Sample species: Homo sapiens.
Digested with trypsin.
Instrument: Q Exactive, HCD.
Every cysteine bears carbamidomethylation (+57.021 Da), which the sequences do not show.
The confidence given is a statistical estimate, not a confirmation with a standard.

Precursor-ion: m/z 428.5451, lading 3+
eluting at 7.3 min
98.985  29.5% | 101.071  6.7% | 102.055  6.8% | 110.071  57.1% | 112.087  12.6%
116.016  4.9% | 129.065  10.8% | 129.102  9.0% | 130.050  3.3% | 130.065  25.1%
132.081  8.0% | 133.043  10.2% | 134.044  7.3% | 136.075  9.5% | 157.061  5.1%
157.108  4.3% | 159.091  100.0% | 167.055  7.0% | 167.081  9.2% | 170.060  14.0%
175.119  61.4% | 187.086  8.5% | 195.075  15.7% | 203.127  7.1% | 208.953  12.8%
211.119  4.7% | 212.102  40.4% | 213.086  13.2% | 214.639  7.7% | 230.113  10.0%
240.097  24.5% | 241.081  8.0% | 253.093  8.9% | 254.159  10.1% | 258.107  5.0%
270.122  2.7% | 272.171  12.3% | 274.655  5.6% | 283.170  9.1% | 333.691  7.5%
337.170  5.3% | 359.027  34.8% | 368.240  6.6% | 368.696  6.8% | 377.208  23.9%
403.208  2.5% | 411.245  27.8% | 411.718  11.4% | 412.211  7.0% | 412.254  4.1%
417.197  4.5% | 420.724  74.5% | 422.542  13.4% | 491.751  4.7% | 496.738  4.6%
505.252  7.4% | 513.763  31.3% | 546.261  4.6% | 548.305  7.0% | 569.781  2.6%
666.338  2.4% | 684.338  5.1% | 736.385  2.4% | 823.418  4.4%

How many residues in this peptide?
10 residues.

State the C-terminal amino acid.
R = arginine.

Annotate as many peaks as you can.
a1 (101.071) | imm(E) (102.055) | imm(H) (110.071) | imm(R-NH3) (112.087) | y1-H2O (157.108) | imm(W) (159.091) | y1 (175.119) | y3^2+ (214.639) | a2 (230.113) | b2-H2O (240.097) | b2-NH3 (241.081) | int(PR) (254.159) | b2 (258.107) | y4-NH3^2+ (274.655) | y4^2+ (283.170) | y5^2+ (333.691) | y6-NH3^2+ (368.696) | y6^2+ (377.208) | y3-NH3 (411.245) | y7-H2O^2+ (411.718) | y7-NH3^2+ (412.211) | y7^2+ (420.724) | parent-H2O^3+ (422.542) | y8-NH3^2+ (505.252) | y8^2+ (513.763) | y4-NH3 (548.305) | y6-NH3 (736.385) | y7-NH3 (823.418)

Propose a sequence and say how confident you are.
QEWSSTHPRR
Est. probability: 0.99